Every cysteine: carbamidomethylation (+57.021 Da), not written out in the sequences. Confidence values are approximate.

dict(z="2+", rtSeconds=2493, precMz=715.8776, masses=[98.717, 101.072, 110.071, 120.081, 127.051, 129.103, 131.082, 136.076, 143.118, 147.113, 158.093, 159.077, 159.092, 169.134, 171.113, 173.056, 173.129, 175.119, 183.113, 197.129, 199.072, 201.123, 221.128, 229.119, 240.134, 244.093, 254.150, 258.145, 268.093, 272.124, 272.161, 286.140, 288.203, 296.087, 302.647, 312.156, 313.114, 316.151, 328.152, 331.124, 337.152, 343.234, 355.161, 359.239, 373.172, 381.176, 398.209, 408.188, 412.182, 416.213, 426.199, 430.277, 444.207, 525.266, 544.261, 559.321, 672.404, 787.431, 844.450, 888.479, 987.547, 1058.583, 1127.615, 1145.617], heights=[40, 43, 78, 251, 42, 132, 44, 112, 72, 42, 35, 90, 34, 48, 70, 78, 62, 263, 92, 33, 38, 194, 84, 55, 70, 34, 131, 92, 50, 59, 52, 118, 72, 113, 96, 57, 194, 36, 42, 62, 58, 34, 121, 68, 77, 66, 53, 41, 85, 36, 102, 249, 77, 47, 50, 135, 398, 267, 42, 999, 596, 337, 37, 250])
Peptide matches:
- GDLSAVTDLEAALR 99%
Monoisotopic mass: 1429.7413 Da
Error: -0.4 ppm
Bonds covered: 12 of 13
Protein: Deoxyhypusine hydroxylase (A0A068Y6U4)
Position in protein: 81-94
Protein's organism: Echinococcus multilocularis
Neutral mass: 1429.741 Da
Fragment annotation:
888.479 y8
987.547 y9
672.404 y6
1058.583 y10
787.431 y7
175.119 y1
1145.617 y11
430.277 y4
201.123 int. LS
559.321 y5
254.150 int. LSA-H2O
355.161 b4-H2O
286.140 b3
426.199 b5-H2O
183.113 int. LS-H2O
258.145 a3
159.077 int. SA
173.056 b2
373.172 b4
444.207 b5
288.203 y2
143.118 int. AV-CO
171.113 int. AV
359.239 y3
173.129 int. LS-CO
272.124 int. EAA
229.119 int. DL
272.161 int. LSA
525.266 b6-H2O
131.082 int. SA-CO
1127.615 y11-H2O
416.213 a5
316.151 int. DLS
158.093 y1-NH3

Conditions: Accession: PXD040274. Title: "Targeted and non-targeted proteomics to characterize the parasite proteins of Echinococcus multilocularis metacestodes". The sample originates from Echinococcus multilocularis. Experimental condition: material: metacestode vesicle tissue; method: nanoLC C18, Q Exactive, data-dependent label-free. Digest: trypsin. MS2 fragmentation method: HCD.